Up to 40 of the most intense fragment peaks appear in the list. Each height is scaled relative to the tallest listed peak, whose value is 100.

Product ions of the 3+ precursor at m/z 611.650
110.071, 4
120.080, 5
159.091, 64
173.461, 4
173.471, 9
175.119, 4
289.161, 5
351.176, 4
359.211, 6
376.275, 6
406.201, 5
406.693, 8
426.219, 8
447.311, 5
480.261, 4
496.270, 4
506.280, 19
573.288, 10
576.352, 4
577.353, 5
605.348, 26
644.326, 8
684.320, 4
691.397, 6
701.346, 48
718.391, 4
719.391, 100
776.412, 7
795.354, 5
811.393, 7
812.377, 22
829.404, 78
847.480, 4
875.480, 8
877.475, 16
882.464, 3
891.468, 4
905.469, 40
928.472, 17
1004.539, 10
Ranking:
- (tmt)-EFVNWVQGAFHNR - 99%
Modifications: a TMT 6/10/11-plex tag on the N-terminus | Share of listed intensity explained: 86% | Backbone bonds with an ion: 12 of 12 | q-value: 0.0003 | Observed mass: 1831.928 Da
Annotation:
110.071, 4 [H immonium]
120.080, 5 [F immonium]
159.091, 64 [W immonium]
173.461, 4 [unassigned]
173.471, 9 [unassigned]
175.119, 4 [y1]
289.161, 5 [y2]
351.176, 4 [y6++]
359.211, 6 [b1]
376.275, 6 [unassigned]
406.201, 5 [unassigned]
406.693, 8 [y7-NH3++]
426.219, 8 [y3]
447.311, 5 [unassigned]
480.261, 4 [unassigned]
496.270, 4 [unassigned]
506.280, 19 [b2]
573.288, 10 [y4]
576.352, 4 [unassigned]
577.353, 5 [a3]
605.348, 26 [b3]
644.326, 8 [y5]
684.320, 4 [y6-NH3]
691.397, 6 [a4]
701.346, 48 [y6]
718.391, 4 [unassigned]
719.391, 100 [b4]
776.412, 7 [unassigned]
795.354, 5 [unassigned]
811.393, 7 [unassigned]
812.377, 22 [y7-NH3]
829.404, 78 [y7]
847.480, 4 [unassigned]
875.480, 8 [unassigned]
877.475, 16 [a5]
882.464, 3 [unassigned]
891.468, 4 [unassigned]
905.469, 40 [b5]
928.472, 17 [y8]
1004.539, 10 [b6]

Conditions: Sample source (organism): Thermochaetoides thermophila. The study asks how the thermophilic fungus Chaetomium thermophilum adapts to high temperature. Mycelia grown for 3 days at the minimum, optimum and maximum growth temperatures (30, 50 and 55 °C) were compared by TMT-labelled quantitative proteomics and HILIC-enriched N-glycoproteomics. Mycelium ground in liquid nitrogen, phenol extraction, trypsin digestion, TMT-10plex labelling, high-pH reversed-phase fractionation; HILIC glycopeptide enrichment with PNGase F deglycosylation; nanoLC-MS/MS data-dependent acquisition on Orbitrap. The peptides come from proteins digested with trypsin. Instrument = Q Exactive Plus; fragmentation = HCD.